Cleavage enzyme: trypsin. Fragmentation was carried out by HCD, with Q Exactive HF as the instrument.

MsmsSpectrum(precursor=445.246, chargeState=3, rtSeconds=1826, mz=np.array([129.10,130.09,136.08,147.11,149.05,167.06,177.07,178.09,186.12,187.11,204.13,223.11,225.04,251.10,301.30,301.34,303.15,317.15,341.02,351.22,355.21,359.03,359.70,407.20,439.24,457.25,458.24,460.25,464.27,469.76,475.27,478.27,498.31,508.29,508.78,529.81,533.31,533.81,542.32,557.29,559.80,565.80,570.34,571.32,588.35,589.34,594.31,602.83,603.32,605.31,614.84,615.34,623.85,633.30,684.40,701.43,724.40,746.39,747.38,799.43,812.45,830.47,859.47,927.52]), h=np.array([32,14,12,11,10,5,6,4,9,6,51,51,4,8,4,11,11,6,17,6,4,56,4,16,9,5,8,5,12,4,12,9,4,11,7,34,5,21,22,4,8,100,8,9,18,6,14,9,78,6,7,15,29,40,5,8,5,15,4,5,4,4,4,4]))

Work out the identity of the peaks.
y1-H2O: 129.10
y1-NH3: 130.09
imm(Y): 136.08
y1: 147.11
y2-H2O: 186.12
y2-NH3: 187.11
y2: 204.13
a2: 223.11
b2: 251.10
b5++: 317.15
y6++: 351.22
b3: 407.20
p-H2O+++: 439.24
y4-H2O: 457.25
y4-NH3: 458.24
y8++: 464.27
y4: 475.27
internal-LIRD: 498.31
b8++: 508.29
y9-H2O++: 533.31
y9-NH3++: 533.81
y9++: 542.32
b9-NH3++: 557.29
b9++: 565.80
y5-H2O: 570.34
y5-NH3: 571.32
y5: 588.35
b10++: 594.31
a5: 605.31
y10-H2O++: 614.84
y10-NH3++: 615.34
y10++: 623.85
b5: 633.30
y6-NH3: 684.40
y6: 701.43
internal-PELIRD: 724.40
b6: 746.39
y7: 830.47
b7: 859.47
y8: 927.52

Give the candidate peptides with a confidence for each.
SYRPELIRDGK [99%]